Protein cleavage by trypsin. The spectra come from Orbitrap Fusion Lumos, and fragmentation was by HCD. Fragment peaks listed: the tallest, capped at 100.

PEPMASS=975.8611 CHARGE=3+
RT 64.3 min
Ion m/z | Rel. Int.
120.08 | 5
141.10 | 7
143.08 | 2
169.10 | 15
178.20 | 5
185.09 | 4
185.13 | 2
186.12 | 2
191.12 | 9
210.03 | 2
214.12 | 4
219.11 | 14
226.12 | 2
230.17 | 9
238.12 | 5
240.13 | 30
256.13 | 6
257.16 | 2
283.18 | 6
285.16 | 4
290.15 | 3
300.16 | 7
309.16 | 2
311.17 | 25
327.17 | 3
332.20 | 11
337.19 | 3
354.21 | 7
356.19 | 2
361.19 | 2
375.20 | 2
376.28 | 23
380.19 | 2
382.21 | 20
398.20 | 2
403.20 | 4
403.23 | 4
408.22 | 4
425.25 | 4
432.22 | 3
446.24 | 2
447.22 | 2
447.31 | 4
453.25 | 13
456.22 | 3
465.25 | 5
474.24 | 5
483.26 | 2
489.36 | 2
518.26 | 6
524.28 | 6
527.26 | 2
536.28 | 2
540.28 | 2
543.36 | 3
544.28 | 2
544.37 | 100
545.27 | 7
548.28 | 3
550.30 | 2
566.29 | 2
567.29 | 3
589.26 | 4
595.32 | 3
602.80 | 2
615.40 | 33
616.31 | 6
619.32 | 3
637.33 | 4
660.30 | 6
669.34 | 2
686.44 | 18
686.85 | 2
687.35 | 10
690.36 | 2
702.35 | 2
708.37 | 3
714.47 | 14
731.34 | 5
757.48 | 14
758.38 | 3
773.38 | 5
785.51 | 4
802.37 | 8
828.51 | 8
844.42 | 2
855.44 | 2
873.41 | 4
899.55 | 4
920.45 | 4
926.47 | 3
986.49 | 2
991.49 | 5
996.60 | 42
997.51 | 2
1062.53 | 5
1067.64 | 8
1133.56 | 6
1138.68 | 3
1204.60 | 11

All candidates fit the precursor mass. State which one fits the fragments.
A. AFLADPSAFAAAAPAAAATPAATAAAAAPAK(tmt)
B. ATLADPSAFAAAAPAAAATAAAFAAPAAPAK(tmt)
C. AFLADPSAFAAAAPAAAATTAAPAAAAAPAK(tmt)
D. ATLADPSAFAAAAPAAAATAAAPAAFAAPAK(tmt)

AFLADPSAFAAAAPAAAATTAAPAAAAAPAK(tmt), listed as C.

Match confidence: 0.99
Annotated peaks:
y(3) 544.37
y(9) 996.60
y(4) 615.40
internal AAP 240.13
internal AAAP 311.17
y(1) 376.28
internal PAAAA 382.21
y(5) 686.44
internal AP 169.10
y(6) 757.48
b(2) 219.11
internal PAAAAA 453.25
b(13) 1204.60
b(3) 332.20
a(2) 191.12
whole tag 230.17
y(7) 828.51
y(10) 1067.64
internal AP-CO 141.10
internal LAD 300.16
internal PSAFAA 545.27
b(5) 518.26
b(12) 1133.56
internal PSA 256.13
internal PSA-H2O 238.12
internal PSAFA 474.24
b(8) 773.38
F immonium 120.08
b(10) 991.49
b(11) 1062.53
b(9) 920.45
y(2) 447.31
internal PS 185.09
internal AAAA 285.16
internal AAA 214.12
internal PSAF 403.20
b(4) 403.23
y(8) 899.55
y(11) 1138.68
internal AFA 290.15
b(7) 702.35
internal FLAD 447.22
internal AA 143.08
internal AFAA 361.19
internal PAAAAT 483.26
internal LA 185.13